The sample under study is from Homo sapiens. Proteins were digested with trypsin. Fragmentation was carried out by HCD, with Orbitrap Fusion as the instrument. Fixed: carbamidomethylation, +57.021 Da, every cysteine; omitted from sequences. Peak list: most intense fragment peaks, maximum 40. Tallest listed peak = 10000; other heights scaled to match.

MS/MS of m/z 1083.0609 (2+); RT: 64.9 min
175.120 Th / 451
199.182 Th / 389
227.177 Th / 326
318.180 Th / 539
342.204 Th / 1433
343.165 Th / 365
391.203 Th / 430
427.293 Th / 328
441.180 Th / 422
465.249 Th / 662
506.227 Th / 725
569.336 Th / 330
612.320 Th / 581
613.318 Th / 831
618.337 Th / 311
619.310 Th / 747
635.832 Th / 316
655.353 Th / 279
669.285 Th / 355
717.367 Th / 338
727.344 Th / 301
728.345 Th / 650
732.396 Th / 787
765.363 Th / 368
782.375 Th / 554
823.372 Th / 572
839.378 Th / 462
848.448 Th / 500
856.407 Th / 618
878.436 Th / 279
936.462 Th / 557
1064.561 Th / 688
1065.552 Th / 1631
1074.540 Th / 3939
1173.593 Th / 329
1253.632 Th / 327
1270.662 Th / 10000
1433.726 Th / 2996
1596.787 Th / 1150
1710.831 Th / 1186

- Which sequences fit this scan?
    IIDINYYPVPEACLSNKR, 99%

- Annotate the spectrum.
  175.12 y1; 199.18 a2; 227.18 b2; 342.20 b3; 343.17 internal-DIN; 441.18 internal-NYY; 506.23 internal-DINY; 569.34 b5; 635.83 y11 2+; 717.37 y12 2+; 732.40 b6; 848.45 y7; 878.44 b7-NH3; 1074.54 y9; 1253.63 y11-NH3; 1270.66 y11; 1433.73 y12; 1596.79 y13; 1710.83 y14

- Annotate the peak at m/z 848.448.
  You are looking at y7 at m/z 848.448, which corresponds to the last 7 residues (ACLSNKR), charge 1+.

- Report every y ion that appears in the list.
  y1, y7, y9, y11, y12, y13 and y14.

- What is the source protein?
  Ribonucleoside-diphosphate reductase large subunit (RRM1, P23921), residues 480 to 497.